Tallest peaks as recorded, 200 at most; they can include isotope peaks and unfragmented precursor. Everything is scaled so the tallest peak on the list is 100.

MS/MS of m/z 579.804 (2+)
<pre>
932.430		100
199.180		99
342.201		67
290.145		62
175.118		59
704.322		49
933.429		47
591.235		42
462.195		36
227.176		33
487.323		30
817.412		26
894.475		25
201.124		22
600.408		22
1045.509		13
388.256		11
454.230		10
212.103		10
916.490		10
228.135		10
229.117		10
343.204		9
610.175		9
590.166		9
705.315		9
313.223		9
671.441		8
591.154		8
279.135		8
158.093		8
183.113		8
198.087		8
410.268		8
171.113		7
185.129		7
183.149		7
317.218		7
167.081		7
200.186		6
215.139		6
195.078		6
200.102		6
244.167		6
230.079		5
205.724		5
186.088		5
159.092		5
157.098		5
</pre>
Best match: LLDLLEGDDR
How sure: high, 99%
Also possible: none found
Modifications: none
Matched intensity: 70%
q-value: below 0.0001
Protein: Phosphoserine phosphatase (PA3255, Q9HYY5)
Residues: 135-144
Order not shown by the fragments: G7-D8
Annotation:
* 175.118 = y1
* 290.145 = y2
* 462.195 = y4
* 591.235 = y5
* 704.322 = y6
* 817.412 = y7
* 932.430 = y8
* 1045.509 = y9
* 227.176 = b2
* 342.201 = b3
* 158.093 = y1-NH3
* 199.180 = a2
* 201.124 = internal LD-CO
* 229.117 = internal LD
* 200.186 = a2 13C
* 343.204 = b3 13C
* 933.429 = y8 13C

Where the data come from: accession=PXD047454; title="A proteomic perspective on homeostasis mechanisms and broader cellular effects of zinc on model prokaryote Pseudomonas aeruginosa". This one is from Pseudomonas aeruginosa PAO1. The proteins underwent trypsin digestion. Instrument: Q Exactive.